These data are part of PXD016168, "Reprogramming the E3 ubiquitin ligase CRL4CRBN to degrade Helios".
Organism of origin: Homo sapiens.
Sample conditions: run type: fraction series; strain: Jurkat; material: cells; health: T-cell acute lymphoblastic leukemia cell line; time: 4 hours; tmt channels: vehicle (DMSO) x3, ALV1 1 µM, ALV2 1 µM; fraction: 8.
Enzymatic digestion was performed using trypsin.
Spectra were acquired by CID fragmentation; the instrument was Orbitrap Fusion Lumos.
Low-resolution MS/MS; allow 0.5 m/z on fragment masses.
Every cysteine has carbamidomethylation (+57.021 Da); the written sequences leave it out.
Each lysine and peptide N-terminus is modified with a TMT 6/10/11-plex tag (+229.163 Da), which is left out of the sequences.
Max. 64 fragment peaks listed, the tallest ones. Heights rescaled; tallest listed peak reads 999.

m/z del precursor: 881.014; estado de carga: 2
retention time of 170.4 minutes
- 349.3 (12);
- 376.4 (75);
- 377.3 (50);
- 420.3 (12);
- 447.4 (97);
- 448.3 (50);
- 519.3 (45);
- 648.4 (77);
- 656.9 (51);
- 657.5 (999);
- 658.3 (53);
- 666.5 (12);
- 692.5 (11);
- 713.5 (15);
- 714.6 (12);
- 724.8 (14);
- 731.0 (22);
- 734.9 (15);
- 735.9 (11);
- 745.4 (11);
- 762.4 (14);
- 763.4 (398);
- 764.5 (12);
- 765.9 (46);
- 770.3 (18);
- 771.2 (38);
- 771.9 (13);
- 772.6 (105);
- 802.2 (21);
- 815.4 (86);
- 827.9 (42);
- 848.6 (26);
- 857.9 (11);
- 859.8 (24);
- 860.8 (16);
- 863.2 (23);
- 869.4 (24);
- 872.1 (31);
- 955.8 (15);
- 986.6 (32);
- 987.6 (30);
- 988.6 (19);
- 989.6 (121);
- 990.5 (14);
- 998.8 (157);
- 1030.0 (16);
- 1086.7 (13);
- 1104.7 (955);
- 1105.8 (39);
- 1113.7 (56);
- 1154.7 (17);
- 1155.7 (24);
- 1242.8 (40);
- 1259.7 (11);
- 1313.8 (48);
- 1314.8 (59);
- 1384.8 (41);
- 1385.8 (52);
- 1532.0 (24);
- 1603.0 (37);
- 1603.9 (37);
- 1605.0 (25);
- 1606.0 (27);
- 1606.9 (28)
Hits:
  FAAEDIIDPIAK | high
Modifications: only the fixed ones
Molecular formula: C76[13C]8H135N15[15N]2O23
Bond coverage: 9 of 11
Source protein: Histone-lysine N-methyltransferase 2D (KMT2D, O14686)
Residues: 3415-3426
Neutral mass: 1760.013 Da
Ion assignments:
- y1, 376.4
- y2, 447.4
- y4, 657.5
- y5, 772.6
- y7, 998.8
- y8, 1113.7
- y9, 1242.8
- y10, 1313.8
- y11, 1384.8
- b1, 377.3
- b2, 448.3
- b3, 519.3
- b4, 648.4
- b5, 763.4
- b7, 989.6
- b8, 1104.7
- b10, 1314.8
- b11, 1385.8
- b5-H2O, 745.4
- b8-H2O, 1086.7
- a1, 349.3
- a2, 420.3
- prec-H2O++, 872.1
- b5 isotope, 764.5
- b7 isotope, 990.5
- b8 isotope, 1105.8